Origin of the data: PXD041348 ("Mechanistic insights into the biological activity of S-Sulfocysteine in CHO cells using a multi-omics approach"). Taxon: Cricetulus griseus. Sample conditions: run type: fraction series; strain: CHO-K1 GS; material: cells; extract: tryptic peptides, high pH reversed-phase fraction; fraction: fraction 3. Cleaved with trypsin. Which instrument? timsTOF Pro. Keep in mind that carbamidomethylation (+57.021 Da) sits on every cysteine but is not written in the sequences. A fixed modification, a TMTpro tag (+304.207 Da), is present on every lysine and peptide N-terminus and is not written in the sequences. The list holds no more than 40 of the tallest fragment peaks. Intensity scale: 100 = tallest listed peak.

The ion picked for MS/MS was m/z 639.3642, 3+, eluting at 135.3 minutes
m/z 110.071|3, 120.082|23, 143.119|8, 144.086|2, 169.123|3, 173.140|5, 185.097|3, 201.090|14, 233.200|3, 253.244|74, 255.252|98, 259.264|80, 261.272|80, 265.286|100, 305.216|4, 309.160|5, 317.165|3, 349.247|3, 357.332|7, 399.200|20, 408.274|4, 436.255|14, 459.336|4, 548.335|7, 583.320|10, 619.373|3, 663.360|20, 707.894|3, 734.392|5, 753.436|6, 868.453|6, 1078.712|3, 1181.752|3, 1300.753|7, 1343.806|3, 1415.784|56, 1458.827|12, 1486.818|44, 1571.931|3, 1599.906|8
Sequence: MFGIDKDAIVQA, 99%
Modifications: only the fixed ones
Calculated monoisotopic mass: 1915.0734 Da
Matched intensity: 30%
Cleavages seen: 8 of 11
From protein: Transketolase (Tkt, G3GUU5)
Species: Cricetulus griseus
Precursor neutral mass: 1915.071 Da
Annotated peaks: imm. F = 120.08, y2-NH3 = 201.09, cleaved tag = 305.22, b1 = 436.26, b2 = 583.32, internal-KDA = 619.37, internal-DKD = 663.36, b4 = 753.44, b5 = 868.45, b6 = 1300.75, b7 = 1415.78, a8 = 1458.83, b8 = 1486.82, b9 = 1599.91